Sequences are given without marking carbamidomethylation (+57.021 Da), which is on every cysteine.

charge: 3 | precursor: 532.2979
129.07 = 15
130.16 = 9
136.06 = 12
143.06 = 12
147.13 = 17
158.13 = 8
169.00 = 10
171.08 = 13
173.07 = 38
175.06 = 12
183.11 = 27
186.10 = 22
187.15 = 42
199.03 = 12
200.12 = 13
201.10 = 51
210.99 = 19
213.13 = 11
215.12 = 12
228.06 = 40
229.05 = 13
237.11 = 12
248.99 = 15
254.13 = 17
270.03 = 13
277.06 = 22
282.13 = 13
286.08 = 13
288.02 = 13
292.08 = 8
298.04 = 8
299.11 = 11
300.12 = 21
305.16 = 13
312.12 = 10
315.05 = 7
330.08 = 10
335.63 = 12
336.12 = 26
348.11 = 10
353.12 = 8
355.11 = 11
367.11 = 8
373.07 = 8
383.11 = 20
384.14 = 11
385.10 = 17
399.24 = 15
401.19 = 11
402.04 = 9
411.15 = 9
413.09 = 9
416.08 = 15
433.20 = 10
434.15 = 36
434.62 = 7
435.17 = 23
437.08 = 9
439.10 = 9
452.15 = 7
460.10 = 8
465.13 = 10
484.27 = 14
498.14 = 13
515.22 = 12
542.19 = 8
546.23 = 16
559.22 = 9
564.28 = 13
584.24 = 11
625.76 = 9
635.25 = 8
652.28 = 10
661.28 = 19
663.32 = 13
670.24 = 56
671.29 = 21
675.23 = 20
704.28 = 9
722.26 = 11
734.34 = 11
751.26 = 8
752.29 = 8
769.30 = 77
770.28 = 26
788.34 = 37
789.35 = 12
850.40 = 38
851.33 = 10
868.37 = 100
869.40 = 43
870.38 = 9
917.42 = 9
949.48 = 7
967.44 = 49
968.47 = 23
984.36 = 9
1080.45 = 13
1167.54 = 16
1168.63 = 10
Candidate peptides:
* LNAESLVVVHVEGTK (0.99)
Modifications: none | Chemical formula: C70H119N19O23 | Share of listed intensity explained: 41% | Bond coverage: 11 of 14 | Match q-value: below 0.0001 | Organism: Trichodesmium erythraeum
Assigned peaks:
147.13: y1
210.99: b2-NH3
228.06: b2
288.02: y3-NH3
299.11: b3
305.16: y3
335.63: y6++
385.10: y7++
416.08: y4-H2O
434.15: y4
434.62: y8++
484.27: y9++
498.14: b5-NH3
515.22: b5 or y5-H2O
584.24: y11++
652.28: y6-H2O
670.24: y6
671.29: y6 isotope
769.30: y7
770.28: y7 isotope
868.37: y8
869.40: y8 isotope
949.48: y9-H2O
967.44: y9
968.47: y9 isotope
1080.45: y10
1167.54: y11
1168.63: y11 isotope

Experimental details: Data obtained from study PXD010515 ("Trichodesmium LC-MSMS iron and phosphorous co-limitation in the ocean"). Taxon: Trichodesmium erythraeum IMS101. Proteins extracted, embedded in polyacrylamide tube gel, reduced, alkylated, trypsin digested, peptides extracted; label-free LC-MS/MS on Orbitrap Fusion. Conditions of this sample: strain: IMS101. Proteolysis was carried out with trypsin. Run on Orbitrap Fusion. The fragment scans are low resolution (about ±0.5 m/z).